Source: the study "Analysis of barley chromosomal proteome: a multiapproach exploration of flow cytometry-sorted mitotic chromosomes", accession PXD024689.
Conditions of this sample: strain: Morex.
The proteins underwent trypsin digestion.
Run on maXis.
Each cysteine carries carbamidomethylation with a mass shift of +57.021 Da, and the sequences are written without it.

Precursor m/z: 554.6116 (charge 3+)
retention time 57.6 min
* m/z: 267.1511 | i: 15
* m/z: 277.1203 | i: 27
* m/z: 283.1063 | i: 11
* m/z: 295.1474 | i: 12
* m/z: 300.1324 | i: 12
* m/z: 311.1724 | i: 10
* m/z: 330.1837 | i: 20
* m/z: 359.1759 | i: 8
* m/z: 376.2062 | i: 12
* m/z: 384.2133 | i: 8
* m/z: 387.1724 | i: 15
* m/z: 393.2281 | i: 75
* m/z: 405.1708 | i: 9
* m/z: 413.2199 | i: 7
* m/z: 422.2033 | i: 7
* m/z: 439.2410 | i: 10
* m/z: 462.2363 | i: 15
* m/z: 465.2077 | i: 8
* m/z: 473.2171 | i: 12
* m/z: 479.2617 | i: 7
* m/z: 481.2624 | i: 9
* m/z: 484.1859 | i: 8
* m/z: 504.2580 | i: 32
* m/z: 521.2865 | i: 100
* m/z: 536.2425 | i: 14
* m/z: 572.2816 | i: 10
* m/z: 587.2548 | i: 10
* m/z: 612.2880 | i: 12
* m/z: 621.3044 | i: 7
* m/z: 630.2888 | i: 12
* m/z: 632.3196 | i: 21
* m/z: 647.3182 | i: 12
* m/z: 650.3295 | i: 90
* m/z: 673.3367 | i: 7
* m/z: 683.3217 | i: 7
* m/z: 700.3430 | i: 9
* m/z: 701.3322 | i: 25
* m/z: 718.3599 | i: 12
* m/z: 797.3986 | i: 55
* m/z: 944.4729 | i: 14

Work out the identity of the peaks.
{"y3 +FAR": 393.2281, "y4 +Q": 521.2865, "y5 +E": 650.3295, "y6 +F": 797.3986, "y7 +F": 944.4729, "b4": 462.2363, "b6 +QG": 647.3182, "b7 +A": 718.3599, "y4-NH3": 504.2580, "y5-H2O": 632.3196, "b3-H2O": 330.1837, "b5-H2O": 572.2816, "b6-NH3": 630.2888, "b7-H2O": 700.3430, "b7-NH3": 701.3322, "int(FF-CO)": 267.1511, "int(FE)": 277.1203, "int(FF)": 295.1474, "int(NQG)": 300.1324, "int(LNQG)": 413.2199}

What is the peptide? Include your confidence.
FSLNQGAFFEQFAR
Probability correct: 0.99
Alternatives: none in contention

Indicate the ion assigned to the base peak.
m/z 521.2865, ion y4, the last 4 residues (QFAR), charge 1+.

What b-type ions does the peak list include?
b4, b6 and b7.

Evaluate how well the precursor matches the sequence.
Calculation gives m/z 554.6072, hence an error of +7.9 ppm.